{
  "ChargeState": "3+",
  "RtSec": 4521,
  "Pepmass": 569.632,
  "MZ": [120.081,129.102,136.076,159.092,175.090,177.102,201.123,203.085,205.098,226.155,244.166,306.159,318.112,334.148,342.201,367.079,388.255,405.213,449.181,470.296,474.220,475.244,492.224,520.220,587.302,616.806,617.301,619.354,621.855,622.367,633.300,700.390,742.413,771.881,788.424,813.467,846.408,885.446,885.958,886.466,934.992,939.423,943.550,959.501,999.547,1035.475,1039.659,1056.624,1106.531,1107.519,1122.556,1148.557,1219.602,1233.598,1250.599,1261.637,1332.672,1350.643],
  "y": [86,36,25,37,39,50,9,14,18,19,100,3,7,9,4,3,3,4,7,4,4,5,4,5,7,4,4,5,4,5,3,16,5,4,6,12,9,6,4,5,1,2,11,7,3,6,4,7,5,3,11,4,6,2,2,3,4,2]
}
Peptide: MADFWLTEKDLIPK (0.99)
Modifications: none | Elemental formula: C80H123N17O22S | Theoretical neutral mass: 1705.8749 Da | Share of listed intensity explained: 59% | Cleavages seen: 8 of 13 | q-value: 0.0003 | Source protein: Large ribosomal subunit protein bL17m (Mrpl17, Q9D8P4) | Location: 75-88 | Protein's organism: Mus musculus | Order taken from the database: T7-L11, P13-K14
Fragment annotation:
m/z 120.08: Imm-F
m/z 129.10: y1-H2O
m/z 159.09: Imm-W
m/z 175.09: a2
m/z 203.09: b2
m/z 226.16: y2-H2O
m/z 244.17: y2
m/z 318.11: b3
m/z 342.20: internal DLI
m/z 449.18: internal DFW
m/z 470.30: internal KDLI
m/z 474.22: internal TEKD
m/z 520.22: internal ADFW
m/z 621.86: y10^2
m/z 771.88: b13-H2O^2
m/z 788.42: y13^2
m/z 943.55: y8
m/z 1056.62: y9
m/z 1350.64: b11

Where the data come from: Taxon: Mus musculus. Sample details: material: nuclear extract; extract: GFP-trap immunoprecipitate. Peptides were generated by digestion with trypsin. For these measurements the instrument was Q Exactive HF-X and fragmentation was done by HCD.